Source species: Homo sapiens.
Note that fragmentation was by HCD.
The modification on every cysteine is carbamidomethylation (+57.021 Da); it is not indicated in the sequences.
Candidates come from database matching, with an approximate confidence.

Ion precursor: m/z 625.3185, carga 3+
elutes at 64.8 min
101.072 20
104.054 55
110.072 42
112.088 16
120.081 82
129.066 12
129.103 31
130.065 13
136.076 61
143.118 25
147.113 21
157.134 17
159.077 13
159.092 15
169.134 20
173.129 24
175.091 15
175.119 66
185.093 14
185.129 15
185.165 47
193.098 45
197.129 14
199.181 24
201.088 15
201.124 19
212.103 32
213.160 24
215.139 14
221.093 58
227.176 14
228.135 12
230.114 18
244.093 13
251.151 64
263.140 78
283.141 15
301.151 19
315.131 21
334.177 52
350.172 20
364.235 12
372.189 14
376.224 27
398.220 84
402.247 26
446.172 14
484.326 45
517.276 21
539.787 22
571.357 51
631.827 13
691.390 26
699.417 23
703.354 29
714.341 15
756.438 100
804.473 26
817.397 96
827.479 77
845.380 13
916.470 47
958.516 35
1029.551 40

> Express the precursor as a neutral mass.
1872.934 Da, from (m/z − 1.00728) × 3.

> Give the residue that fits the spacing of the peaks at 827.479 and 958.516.
It works out to 131.037, which fits methionine (M) (residue mass 131.040).

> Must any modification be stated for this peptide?
No, none to report.

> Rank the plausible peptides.
ASAAAVDAGMAMAGQSPVLR [very likely]

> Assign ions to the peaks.
101.072 = Imm-Q, 104.054 = Imm-M, 112.088 = Imm-R-17, 159.077 = b2, 175.119 = y1, 212.103 = b3-18, 230.114 = b3, 244.093 = int DAG, 283.141 = b4-18, 301.151 = b4, 372.189 = b5, 484.326 = y4, 571.357 = y5, 699.417 = y6, 714.341 = b9, 756.438 = y7, 827.479 = y8, 845.380 = b10, 958.516 = y9, 1029.551 = y10

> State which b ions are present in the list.
b2, b3, b4, b5, b9 and b10.

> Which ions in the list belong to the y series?
y1, y4, y5, y6, y7, y8, y9 and y10.

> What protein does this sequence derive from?
Polypyrimidine tract-binding protein 1 (PTBP1, P26599), residues 166 to 185.